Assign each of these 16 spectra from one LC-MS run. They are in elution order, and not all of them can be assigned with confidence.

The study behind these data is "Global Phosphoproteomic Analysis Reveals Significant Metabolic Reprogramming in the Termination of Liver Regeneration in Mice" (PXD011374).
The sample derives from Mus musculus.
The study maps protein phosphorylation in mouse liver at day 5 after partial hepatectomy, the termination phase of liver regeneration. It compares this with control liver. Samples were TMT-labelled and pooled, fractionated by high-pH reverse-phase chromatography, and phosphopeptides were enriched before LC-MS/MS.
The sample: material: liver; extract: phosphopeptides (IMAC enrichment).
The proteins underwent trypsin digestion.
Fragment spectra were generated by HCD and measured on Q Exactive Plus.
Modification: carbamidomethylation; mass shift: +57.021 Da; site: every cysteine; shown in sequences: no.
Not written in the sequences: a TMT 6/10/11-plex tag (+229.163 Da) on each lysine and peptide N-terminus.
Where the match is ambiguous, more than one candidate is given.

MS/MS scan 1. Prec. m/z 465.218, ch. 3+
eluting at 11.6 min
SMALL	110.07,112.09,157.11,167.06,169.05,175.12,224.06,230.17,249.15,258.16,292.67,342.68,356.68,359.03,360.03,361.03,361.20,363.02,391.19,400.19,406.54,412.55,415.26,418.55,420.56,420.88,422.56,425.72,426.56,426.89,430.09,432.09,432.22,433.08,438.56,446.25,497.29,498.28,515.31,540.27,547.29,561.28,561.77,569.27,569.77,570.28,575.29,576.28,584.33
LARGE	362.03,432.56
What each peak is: 175.12 (y1 +R), 515.31 (y4 +PSR), 258.16 (y4²⁺), 446.25 (b2 +SE), 575.29 (b3 +E), 356.68 (b4²⁺ +H), 157.11 (y1-H2O), 497.29 (y4-H2O), 498.28 (y4-NH3), 249.15 (y4-H2O²⁺), 584.33 (y5-H3PO4), 292.67 (y5-H3PO4²⁺), 361.20 (y6-H3PO4²⁺), 425.72 (y7-H3PO4²⁺), 391.19 (b5-H3PO4²⁺), 561.28 (b8-H3PO4²⁺), 547.29 (a3), 432.56 (parent-H3PO4³⁺), 110.07 (imm. H), 112.09 (imm. R-NH3), 230.17 (whole tag)
Proposed peptide: SEEHS(ph)PSRR
P(correct): 95%
Alternative assignments: none found
Mods: phosphorylation on S5 | Monoisotopic mass: 1392.6350 Da | Matched intensity: 54% | Backbone bonds with an ion: 5 of 8 | Neutral mass: 1392.632 Da | Residues whose order the peaks leave open: S1-E2, P6-R8

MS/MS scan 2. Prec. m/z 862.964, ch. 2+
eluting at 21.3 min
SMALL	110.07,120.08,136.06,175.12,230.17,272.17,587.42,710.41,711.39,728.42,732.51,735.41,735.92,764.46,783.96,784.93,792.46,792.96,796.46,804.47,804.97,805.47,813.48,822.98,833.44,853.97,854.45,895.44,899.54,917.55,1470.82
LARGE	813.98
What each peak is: 175.12 (y1 +R), 272.17 (y2 +P), 728.42 (y7), 587.42 (b1 +K), 710.41 (y7-H2O), 711.39 (y7-NH3), 899.54 (b5-H3PO4), 813.98 (parent-H3PO4²⁺), 853.97 (parent-H2O²⁺), 854.45 (parent-NH3²⁺), 230.17 (whole tag)
Proposed peptide: KAGS(ph)DAAASRPR
P(correct): 85%
Alternative assignments: none found
Mods: phosphorylation on S4 | Monoisotopic mass: 1723.9136 Da | Matched intensity: 60% | Backbone bonds with an ion: 4 of 11 | From protein: Large ribosomal subunit protein eL6 (Rpl6, P47911) | Neutral mass: 1723.913 Da | Residues whose order the peaks leave open: A2-D5, A6-R10

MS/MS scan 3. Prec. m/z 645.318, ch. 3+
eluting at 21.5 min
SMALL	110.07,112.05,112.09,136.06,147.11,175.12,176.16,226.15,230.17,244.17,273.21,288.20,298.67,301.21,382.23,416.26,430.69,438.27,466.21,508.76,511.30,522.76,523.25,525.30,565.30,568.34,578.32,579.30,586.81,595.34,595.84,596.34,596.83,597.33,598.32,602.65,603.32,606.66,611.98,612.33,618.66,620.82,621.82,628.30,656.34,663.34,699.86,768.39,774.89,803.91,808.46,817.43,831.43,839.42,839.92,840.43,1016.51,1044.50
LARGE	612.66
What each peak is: 175.12 (y1 +R), 288.20 (y2 +I), 301.21 (b1 +A), 438.27 (b2 +H), 525.30 (b3 +S), 596.34 (b4 +A), 298.67 (b4²⁺), 663.34 (b12²⁺), 511.30 (y5-H3PO4), 620.82 (y13-H3PO4²⁺), 656.34 (y14-H3PO4²⁺), 699.86 (y15-H3PO4²⁺), 768.39 (y16-H3PO4²⁺), 578.32 (b4-H2O), 774.89 (b15-H3PO4²⁺), 831.43 (b16-H3PO4²⁺), 273.21 (a1), 568.34 (a4), 612.66 (parent-H3PO4³⁺), 110.07 (imm. H), 112.09 (imm. R-NH3), 230.17 (whole tag)
Proposed peptide: AHSAPGSGTSSRPGS(ph)IR
P(correct): 80%
Alternative assignments: none found
Neutral mass: 1932.932 Da

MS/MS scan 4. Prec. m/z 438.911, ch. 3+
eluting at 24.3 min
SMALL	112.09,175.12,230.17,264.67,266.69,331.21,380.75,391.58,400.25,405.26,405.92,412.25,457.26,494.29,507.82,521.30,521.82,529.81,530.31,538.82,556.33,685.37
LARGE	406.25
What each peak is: 175.12 (y1 +R), 266.69 (y2²⁺ +K), 380.75 (y4²⁺ +VE), 331.21 (b1 +T), 457.26 (b3-H3PO4), 556.33 (b4-H3PO4), 685.37 (b5-H3PO4), 521.82 (b6-H3PO4²⁺), 406.25 (parent-H3PO4³⁺), 112.09 (imm. R-NH3), 230.17 (whole tag)
Proposed peptide: TGS(ph)VEKR
P(correct): 55%
Alternative assignments: T(ph)GSVEKR (confidence 45%)
From protein: Pre-mRNA-splicing factor 38B (Prpf38b, Q80SY5) | Neutral mass: 1313.711 Da

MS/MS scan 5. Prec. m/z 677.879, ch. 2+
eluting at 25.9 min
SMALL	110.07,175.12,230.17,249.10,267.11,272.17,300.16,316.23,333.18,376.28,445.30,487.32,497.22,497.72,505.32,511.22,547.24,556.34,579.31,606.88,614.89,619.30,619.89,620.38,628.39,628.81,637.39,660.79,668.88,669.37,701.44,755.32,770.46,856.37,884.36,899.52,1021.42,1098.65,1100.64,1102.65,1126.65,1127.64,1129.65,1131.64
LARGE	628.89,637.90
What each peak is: 376.28 (y1 +K), 505.32 (y2 +E), 701.44 (y4 +PV), 487.32 (b2 +TR), 770.46 (y5-H3PO4), 556.34 (b3-H3PO4), 628.89 (parent-H3PO4²⁺), 668.88 (parent-H2O²⁺), 669.37 (parent-NH3²⁺), 230.17 (whole tag)
Proposed peptide: TRS(ph)PVEK
P(correct): 95%
Alternative assignments: none found
Mods: phosphorylation on S3 | Monoisotopic mass: 1353.7423 Da | Matched intensity: 48% | Backbone bonds with an ion: 4 of 6 | From protein: Peptidyl-prolyl cis-trans isomerase G (Ppig, A2AR02) | Neutral mass: 1353.743 Da | Residues whose order the peaks leave open: T1-R2, P4-V5

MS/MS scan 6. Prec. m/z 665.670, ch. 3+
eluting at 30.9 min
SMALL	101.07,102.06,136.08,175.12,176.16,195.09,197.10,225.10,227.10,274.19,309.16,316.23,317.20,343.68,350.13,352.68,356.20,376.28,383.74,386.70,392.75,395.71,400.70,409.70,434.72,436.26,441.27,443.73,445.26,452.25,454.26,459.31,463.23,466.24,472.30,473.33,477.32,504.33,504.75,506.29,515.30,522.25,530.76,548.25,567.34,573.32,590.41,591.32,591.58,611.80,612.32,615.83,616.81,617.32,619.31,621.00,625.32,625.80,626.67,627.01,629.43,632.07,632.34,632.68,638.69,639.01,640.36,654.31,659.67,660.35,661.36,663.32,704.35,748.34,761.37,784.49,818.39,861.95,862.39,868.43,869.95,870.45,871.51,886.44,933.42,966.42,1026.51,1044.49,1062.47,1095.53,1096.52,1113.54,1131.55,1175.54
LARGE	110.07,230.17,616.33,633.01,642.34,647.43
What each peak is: 376.28 (y1 +K), 477.32 (y2 +T), 590.41 (y3 +L), 647.43 (y4 +G), 784.49 (y5 +H), 392.75 (y5²⁺), 871.51 (y6 +S), 436.26 (y6²⁺), 317.20 (b1 +S), 445.26 (b2 +Q), 573.32 (b3 +Q), 660.35 (b4 +S), 886.44 (b6 +PE), 459.31 (y2-H2O), 383.74 (y5-H2O²⁺), 506.29 (y8-H3PO4²⁺), 642.34 (b4-H2O), 1026.51 (b8-H3PO4), 1113.54 (b9-H3PO4), 625.80 (b10-H3PO4²⁺), 654.31 (b11-H3PO4²⁺), 761.37 (b13-H3PO4²⁺), 633.01 (parent-H3PO4³⁺), 659.67 (parent-H2O³⁺), 195.09 (internal HG), 197.10 (internal SH-CO), 225.10 (internal SH), 227.10 (internal PE), 101.07 (imm. Q), 102.06 (imm. E), 110.07 (imm. H), 230.17 (whole tag)
Proposed peptide: SQQSPEGT(ph)SHGLTK
P(correct): 65%
Alternative assignments: SQQS(ph)PEGTSHGLTK (confidence 30%)
From protein: ATP-binding cassette sub-family C member 2 (Abcc2, Q8VI47) | Neutral mass: 1993.988 Da

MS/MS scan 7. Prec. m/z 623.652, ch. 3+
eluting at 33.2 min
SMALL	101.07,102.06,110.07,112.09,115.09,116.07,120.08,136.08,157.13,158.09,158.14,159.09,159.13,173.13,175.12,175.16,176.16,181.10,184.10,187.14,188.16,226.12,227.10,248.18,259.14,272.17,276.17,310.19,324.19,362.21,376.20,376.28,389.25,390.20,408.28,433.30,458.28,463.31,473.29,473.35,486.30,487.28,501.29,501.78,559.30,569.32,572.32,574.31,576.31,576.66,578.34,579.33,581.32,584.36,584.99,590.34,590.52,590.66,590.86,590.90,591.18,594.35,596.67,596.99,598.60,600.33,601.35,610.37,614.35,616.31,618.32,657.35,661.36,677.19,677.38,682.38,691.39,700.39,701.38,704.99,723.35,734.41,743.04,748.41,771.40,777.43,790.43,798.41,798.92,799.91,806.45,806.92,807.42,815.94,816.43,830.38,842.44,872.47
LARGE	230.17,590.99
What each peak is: 175.12 (y1 +R), 276.17 (y2 +T), 389.25 (y3 +L), 390.20 (b1 +C), 487.28 (b4²⁺ +PEK), 600.33 (b6²⁺ +PE), 657.35 (b7²⁺ +N), 158.09 (y1-NH3), 259.14 (y2-NH3), 458.28 (y4-H3PO4), 572.32 (y5-H3PO4), 798.41 (y7-H3PO4), 578.34 (y8-H3PO4²⁺), 618.32 (y8-H2O²⁺), 691.39 (y10-H3PO4²⁺), 748.41 (b9-H3PO4²⁺), 798.92 (b10-H3PO4²⁺), 362.21 (a1), 590.99 (parent-H3PO4³⁺), 227.10 (internal PE), 584.36 (internal PEK), 102.06 (imm. E), 112.09 (imm. R-NH3), 230.17 (whole tag)
Proposed peptide: CPEKPENS(ph)LTR
P(correct): 99%
Alternative assignments: none found
Mods: phosphorylation on S8 | Monoisotopic mass: 1867.9269 Da | Matched intensity: 51% | Backbone bonds with an ion: 7 of 10 | From protein: Type II inositol 1,4,5-trisphosphate 5-phosphatase (Inpp5b, Q8K337) | Neutral mass: 1867.934 Da | Residues whose order the peaks leave open: P2-K4, P5-E6

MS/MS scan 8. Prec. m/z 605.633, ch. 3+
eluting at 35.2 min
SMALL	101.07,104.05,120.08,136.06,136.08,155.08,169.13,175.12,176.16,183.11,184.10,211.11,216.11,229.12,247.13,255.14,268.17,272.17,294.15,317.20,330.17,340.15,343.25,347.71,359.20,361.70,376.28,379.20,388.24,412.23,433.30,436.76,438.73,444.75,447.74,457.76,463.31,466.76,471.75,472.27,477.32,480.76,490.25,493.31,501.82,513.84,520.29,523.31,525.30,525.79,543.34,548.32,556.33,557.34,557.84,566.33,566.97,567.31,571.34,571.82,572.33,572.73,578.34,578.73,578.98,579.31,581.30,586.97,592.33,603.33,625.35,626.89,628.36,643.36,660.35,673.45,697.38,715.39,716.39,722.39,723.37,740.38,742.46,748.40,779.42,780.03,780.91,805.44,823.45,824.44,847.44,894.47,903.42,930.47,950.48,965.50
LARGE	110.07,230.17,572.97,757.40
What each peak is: 175.12 (y1 +R), 272.17 (y2 +P), 359.20 (y3 +S), 490.25 (y4 +M), 603.33 (y5 +L), 660.35 (y6 +G), 757.40 (y7 +P), 379.20 (y7²⁺), 894.47 (y8 +H), 447.74 (y8²⁺), 317.20 (b1 +S), 388.24 (b2 +A), 556.33 (b4 +PA), 255.14 (y2-NH3), 740.38 (y7-NH3), 438.73 (y8-H2O²⁺), 581.30 (y11-H3PO4²⁺), 625.35 (b5-H3PO4), 823.45 (b7-H3PO4), 903.42 (b7-H2O), 480.76 (b8-H3PO4²⁺), 723.37 (b13-H3PO4²⁺), 572.97 (parent-H3PO4³⁺), 155.08 (internal PG), 268.17 (internal PGL), 104.05 (imm. M), 110.07 (imm. H), 230.17 (whole tag)
Proposed peptide: SAPAS(ph)PTHPGLMSPR
P(correct): 98%
Alternative assignments: none found
Mods: phosphorylation on S5 | Monoisotopic mass: 1813.8749 Da | Matched intensity: 48% | Backbone bonds with an ion: 11 of 14 | From protein: Forkhead box protein K1 (Foxk1, P42128) | Neutral mass: 1813.877 Da | Residues whose order the peaks leave open: P3-A4, S5-T7

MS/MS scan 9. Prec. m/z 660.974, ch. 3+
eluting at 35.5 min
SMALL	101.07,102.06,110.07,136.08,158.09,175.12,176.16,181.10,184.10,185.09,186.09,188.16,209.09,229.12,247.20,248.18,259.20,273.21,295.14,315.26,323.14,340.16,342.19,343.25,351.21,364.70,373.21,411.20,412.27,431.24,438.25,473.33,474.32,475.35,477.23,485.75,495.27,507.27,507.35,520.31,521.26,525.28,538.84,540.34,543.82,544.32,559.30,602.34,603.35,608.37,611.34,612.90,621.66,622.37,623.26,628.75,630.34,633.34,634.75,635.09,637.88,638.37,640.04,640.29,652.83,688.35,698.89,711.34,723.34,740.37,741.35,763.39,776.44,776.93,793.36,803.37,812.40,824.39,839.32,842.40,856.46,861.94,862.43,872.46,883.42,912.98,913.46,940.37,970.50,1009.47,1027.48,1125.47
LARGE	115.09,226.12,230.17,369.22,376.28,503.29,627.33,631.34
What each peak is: 175.12 (y1 +R), 369.22 (y3 +PP), 623.26 (y5 +SS(ph)), 940.37 (y8 +TTD), 1125.47 (y10 +NA), 343.25 (b1 +L), 503.29 (b2 +C), 631.34 (b3 +Q), 856.46 (b5 +PQ), 970.50 (b6 +N), 158.09 (y1-NH3), 351.21 (y3-H2O), 438.25 (y4-H3PO4), 525.28 (y5-H3PO4), 741.35 (y7-H3PO4), 842.40 (y8-H3PO4), 1027.48 (y10-H3PO4), 315.26 (a1), 603.35 (a3), 340.16 (internal PQN), 411.20 (internal PQNA), 101.07 (imm. Q), 230.17 (whole tag)
Proposed peptide: LCQPQNATTDSS(ph)PPR
P(correct): 95%
Alternative assignments: LCQPQNATTDS(ph)SPPR (confidence 5%)
Mods: phosphorylation on S12 | Monoisotopic mass: 1979.8975 Da | Matched intensity: 42% | Backbone bonds with an ion: 9 of 14 | From protein: RNA polymerase II elongation factor ELL (Ell, O08856) | Neutral mass: 1979.900 Da | Residues whose order the peaks leave open: P4-Q5, T8-D10, S11-S12

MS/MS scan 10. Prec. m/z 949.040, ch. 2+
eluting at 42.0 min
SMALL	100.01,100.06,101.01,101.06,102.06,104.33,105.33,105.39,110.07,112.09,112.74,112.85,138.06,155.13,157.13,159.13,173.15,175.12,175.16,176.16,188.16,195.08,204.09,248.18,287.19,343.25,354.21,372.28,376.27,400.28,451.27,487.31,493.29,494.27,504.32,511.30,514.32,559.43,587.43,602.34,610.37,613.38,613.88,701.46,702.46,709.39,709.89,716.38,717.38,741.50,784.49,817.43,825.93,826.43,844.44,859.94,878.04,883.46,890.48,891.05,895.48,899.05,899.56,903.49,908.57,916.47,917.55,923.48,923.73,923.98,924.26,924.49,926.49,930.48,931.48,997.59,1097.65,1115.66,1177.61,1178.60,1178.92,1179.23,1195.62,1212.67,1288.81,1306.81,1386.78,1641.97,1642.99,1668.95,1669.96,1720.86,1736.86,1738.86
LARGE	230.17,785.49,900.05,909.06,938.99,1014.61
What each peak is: 175.12 (y1 +R), 511.30 (y5), 610.37 (y6 +V), 917.55 (y9 +PPL), 1014.61 (y10 +P), 1195.62 (y11 +T(ph)), 587.43 (b1 +K), 702.46 (b2 +D), 883.46 (b3 +T(ph)), 1386.78 (b8), 494.27 (y5-NH3), 997.59 (y10-NH3), 1097.65 (y11-H3PO4), 1177.61 (y11-H2O), 1178.60 (y11-NH3), 1212.67 (y12-H3PO4), 785.49 (b3-H3PO4), 1288.81 (b8-H3PO4), 559.43 (a1), 900.05 (parent-H3PO4²⁺), 504.32 (internal PPPLV), 112.09 (imm. R-NH3), 230.17 (whole tag)
Proposed peptide: KDT(ph)PPPLVPPAAR
P(correct): 99%
Alternative assignments: none found
Mods: phosphorylation on T3 | Monoisotopic mass: 1896.0640 Da | Matched intensity: 57% | Backbone bonds with an ion: 7 of 12 | From protein: Methylosome protein WDR77 (Wdr77, Q99J09) | Neutral mass: 1896.065 Da | Residues whose order the peaks leave open: P5-L7, P9-A12

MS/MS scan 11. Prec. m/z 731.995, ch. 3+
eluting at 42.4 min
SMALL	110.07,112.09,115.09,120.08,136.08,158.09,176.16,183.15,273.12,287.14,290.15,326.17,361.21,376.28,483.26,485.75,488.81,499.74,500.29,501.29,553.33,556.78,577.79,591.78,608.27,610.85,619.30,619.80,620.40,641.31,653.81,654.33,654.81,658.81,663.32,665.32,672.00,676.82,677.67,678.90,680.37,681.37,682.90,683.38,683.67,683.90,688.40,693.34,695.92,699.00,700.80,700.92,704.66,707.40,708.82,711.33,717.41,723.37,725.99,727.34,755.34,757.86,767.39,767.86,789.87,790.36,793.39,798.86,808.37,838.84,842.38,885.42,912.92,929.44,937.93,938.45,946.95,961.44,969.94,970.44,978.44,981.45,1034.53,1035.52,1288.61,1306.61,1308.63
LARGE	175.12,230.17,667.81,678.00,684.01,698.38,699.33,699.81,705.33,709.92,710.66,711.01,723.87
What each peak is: 175.12 (y1 +R), 290.15 (y2 +D), 698.38 (y6), 361.21 (b1 +M), 608.27 (b3 +SC), 755.34 (b4 +F), 842.38 (b5 +S), 499.74 (b6²⁺ +R), 591.78 (b8²⁺ +PS), 158.09 (y1-NH3), 273.12 (y2-NH3), 483.26 (y4-NH3), 680.37 (y6-H2O), 1288.61 (y11-CH4SO), 981.45 (b6-NH3), 699.81 (b10-H3PO4²⁺), 798.86 (b12-H3PO4²⁺), 838.84 (b12-H2O²⁺), 961.44 (b15-H3PO4²⁺), 699.33 (parent-H3PO4³⁺), 710.66 (parent-CH4SO³⁺), 725.99 (parent-H2O³⁺), 326.17 (internal PLD), 112.09 (imm. R-NH3), 120.08 (imm. F), 230.17 (whole tag)
Proposed peptide: MSCFSRPSM(ox)S(ph)PTPLDR
P(correct): 98%
Alternative assignments: none found
Mods: oxidation on M9 and phosphorylation on S10 | Monoisotopic mass: 2192.9621 Da | Matched intensity: 37% | Backbone bonds with an ion: 9 of 15 | From protein: Serine/arginine repetitive matrix protein 2 (Srrm2, Q8BTI8) | Neutral mass: 2192.963 Da | Residues whose order the peaks leave open: S2-C3, P7-S8, M9-S10, P11-L14

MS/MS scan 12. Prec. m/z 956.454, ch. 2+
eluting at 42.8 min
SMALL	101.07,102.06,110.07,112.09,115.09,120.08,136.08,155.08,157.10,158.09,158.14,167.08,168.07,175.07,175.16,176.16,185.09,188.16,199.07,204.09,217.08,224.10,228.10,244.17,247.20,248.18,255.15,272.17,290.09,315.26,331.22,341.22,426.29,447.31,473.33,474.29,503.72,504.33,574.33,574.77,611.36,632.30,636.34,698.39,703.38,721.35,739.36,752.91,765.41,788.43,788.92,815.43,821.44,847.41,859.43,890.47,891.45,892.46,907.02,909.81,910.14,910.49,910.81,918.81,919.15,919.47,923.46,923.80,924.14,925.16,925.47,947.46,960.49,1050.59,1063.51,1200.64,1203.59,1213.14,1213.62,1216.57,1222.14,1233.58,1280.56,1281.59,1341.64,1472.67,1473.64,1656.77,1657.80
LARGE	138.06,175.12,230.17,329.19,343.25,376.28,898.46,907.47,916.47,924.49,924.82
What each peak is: 175.12 (y1 +R), 272.17 (y2 +P), 847.41 (y7), 960.49 (y8 +L), 343.25 (b1 +L), 474.29 (b2 +M), 611.36 (b3 +H), 698.39 (b4 +S), 158.09 (y1-NH3), 255.15 (y2-NH3), 1203.59 (y11-H3PO4), 574.77 (b8-H2O²⁺), 315.26 (a1), 907.47 (parent-H3PO4²⁺), 947.46 (parent-H2O²⁺), 110.07 (imm. H), 112.09 (imm. R-NH3), 230.17 (whole tag)
Proposed peptide: LMHSSS(ph)LTNSCIPR
P(correct): 50%
Alternative assignments: LMHSS(ph)SLTNSCIPR (confidence 45%)
From protein: 3',5'-cyclic-AMP phosphodiesterase 4D (Pde4d, Q01063) | Neutral mass: 1910.893 Da

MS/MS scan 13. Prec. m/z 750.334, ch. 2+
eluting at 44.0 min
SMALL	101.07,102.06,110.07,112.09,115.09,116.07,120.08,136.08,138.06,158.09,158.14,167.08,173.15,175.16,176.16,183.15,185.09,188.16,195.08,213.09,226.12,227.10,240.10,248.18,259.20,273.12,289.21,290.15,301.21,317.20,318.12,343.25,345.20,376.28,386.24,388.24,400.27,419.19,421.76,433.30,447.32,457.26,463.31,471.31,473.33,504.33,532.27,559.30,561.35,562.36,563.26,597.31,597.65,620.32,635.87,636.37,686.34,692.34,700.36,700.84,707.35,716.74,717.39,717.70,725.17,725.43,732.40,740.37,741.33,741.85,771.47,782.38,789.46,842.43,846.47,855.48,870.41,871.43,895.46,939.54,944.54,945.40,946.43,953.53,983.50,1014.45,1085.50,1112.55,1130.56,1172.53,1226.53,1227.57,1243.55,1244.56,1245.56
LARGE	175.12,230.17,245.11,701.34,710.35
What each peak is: 175.12 (y1 +R), 290.15 (y2 +D), 419.19 (y3 +E), 532.27 (y4 +L), 782.38 (y6 +SY), 317.20 (b1 +S), 388.24 (b2 +A), 158.09 (y1-NH3), 273.12 (y2-NH3), 1014.45 (y8-H3PO4), 1085.50 (y9-H3PO4), 457.26 (b3-H3PO4), 620.32 (b4-H3PO4), 707.35 (b5-H3PO4), 870.41 (b6-H3PO4), 983.50 (b7-H3PO4), 1112.55 (b8-H3PO4), 1227.57 (b9-H3PO4), 289.21 (a1), 701.34 (parent-H3PO4²⁺), 741.33 (parent-H2O²⁺), 102.06 (imm. E), 112.09 (imm. R-NH3), 136.08 (imm. Y), 230.17 (whole tag)
Proposed peptide: SAS(ph)YSYLEDR
P(correct): 95%
Alternative assignments: SASYS(ph)YLEDR (confidence 5%)
Mods: phosphorylation on S3 | Monoisotopic mass: 1498.6544 Da | Matched intensity: 46% | Backbone bonds with an ion: 7 of 9 | From protein: Protein phosphatase 1 regulatory subunit 12A (Ppp1r12a, Q9DBR7) | Neutral mass: 1498.653 Da | Residues whose order the peaks leave open: S3-Y4, S5-Y6

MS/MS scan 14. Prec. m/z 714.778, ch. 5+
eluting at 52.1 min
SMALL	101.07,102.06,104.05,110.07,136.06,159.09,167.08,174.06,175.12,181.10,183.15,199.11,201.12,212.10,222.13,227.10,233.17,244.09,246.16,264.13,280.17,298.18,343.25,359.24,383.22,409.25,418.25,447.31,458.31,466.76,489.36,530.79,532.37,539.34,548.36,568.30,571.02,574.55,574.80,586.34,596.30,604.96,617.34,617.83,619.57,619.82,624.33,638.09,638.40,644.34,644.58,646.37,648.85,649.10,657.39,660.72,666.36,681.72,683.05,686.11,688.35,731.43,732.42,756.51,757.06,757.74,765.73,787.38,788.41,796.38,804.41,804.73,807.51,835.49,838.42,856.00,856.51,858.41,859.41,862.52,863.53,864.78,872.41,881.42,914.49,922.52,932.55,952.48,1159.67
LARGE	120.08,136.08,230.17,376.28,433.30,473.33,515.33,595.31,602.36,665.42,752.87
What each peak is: 175.12 (y1 +R), 246.16 (y2 +A), 359.24 (y3 +I), 458.31 (y4 +V), 515.33 (y5 +G), 602.36 (y6 +S), 862.52 (y8 +FI), 807.51 (y13²⁺), 571.02 (y14³⁺ +P), 409.25 (b3²⁺ +DKD), 466.76 (b4²⁺ +D), 530.79 (b5²⁺ +Q), 595.31 (b6²⁺ +E), 688.35 (b7²⁺ +W), 752.87 (b8²⁺ +E), 796.38 (b9²⁺ +S), 952.48 (b18³⁺), 914.49 (b4-H2O), 787.38 (b9-H2O²⁺), 881.42 (b11-H3PO4²⁺), 280.17 (internal PTV-H2O), 298.18 (internal PTV), 101.07 (imm. Q), 102.06 (imm. E), 120.08 (imm. F), 159.09 (imm. W), 230.17 (whole tag)
Proposed peptide: DKDDQEWESTS(ph)PPKPTVFISGVIAR
P(correct): 75%
Alternative assignments: DKDDQEWES(ph)TSPPKPTVFISGVIAR (confidence 15%); DKDDQEWEST(ph)SPPKPTVFISGVIAR (confidence 10%)
From protein: Death-associated protein 1 (Dap, Q91XC8) | Neutral mass: 3568.854 Da

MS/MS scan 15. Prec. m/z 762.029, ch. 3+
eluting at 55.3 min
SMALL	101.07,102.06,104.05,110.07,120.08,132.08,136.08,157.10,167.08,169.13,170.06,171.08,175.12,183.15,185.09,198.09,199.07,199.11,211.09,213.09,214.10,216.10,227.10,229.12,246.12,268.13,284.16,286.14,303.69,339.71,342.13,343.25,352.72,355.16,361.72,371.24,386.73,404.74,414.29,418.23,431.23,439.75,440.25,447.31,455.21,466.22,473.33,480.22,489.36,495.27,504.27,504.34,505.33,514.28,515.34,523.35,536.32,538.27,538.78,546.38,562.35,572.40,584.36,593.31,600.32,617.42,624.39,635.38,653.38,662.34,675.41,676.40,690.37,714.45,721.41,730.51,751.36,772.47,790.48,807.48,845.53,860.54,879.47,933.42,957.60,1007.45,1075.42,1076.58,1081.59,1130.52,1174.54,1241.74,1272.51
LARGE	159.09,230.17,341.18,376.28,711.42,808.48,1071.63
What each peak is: 376.28 (y1 +K), 523.35 (y2 +F), 624.39 (y3 +T), 711.42 (y4 +S), 808.48 (y5 +P), 404.74 (y5²⁺), 1081.59 (y7 +SW), 343.25 (b1 +L), 414.29 (b2 +A), 515.34 (b3 +T), 303.69 (y3-H2O²⁺), 584.36 (b4-H3PO4), 751.36 (b5-H3PO4), 1272.51 (b9-H2O), 157.10 (internal PS-CO), 167.08 (internal PS-H2O), 185.09 (internal PS), 198.09 (internal QS-H2O), 199.11 (internal PE-CO), 216.10 (internal QS), 227.10 (internal PE), 268.13 (internal PST-H2O), 286.14 (internal PST), 355.16 (internal PEQ), 101.07 (imm. Q), 102.06 (imm. E), 120.08 (imm. F), 159.09 (imm. W), 230.17 (whole tag)
Proposed peptide: LATS(ph)S(ph)PEQSWPSTFK
P(correct): 98%
Alternative assignments: none found
Mods: phosphorylation on S4 and phosphorylation on S5 | Monoisotopic mass: 2283.0631 Da | Matched intensity: 51% | Backbone bonds with an ion: 9 of 14 | From protein: Protein PML (Pml, Q60953) | Neutral mass: 2283.065 Da | Residues whose order the peaks leave open: S4-Q8, S9-W10

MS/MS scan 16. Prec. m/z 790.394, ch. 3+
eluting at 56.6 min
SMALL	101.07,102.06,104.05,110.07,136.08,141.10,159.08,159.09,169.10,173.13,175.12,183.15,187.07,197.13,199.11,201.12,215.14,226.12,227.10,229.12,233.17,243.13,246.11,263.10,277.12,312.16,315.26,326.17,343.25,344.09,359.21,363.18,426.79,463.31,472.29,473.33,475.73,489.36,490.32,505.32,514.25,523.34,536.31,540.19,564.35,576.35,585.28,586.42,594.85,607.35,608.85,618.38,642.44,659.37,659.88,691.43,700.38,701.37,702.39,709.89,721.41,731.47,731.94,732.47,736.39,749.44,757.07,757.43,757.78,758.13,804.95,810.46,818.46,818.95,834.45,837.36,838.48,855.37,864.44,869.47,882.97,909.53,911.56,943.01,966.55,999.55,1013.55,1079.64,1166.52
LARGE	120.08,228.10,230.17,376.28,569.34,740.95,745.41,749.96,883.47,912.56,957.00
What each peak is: 344.09 (y3 +SS(ph)A), 359.21 (b1 +E), 472.29 (b2 +L), 702.39 (b4 +TE), 594.85 (b6²⁺ +EK), 659.37 (b7²⁺ +E), 709.89 (b8²⁺ +T), 745.41 (b9²⁺ +A), 818.95 (b10²⁺ +F), 883.47 (b11²⁺ +E), 957.00 (b12²⁺ +F), 1013.55 (b13²⁺ +L), 159.08 (y2-H3PO4), 246.11 (y3-H3PO4), 701.37 (b8-NH3²⁺), 102.06 (imm. E), 120.08 (imm. F), 230.17 (whole tag)
Proposed peptide: ELTEEKETAFEFLSS(ph)A
P(correct): 60%
Alternative assignments: ELTEEKETAFEFLS(ph)SA (confidence 35%)
From protein: Malate dehydrogenase, cytoplasmic (Mdh1, P14152) | Neutral mass: 2368.160 Da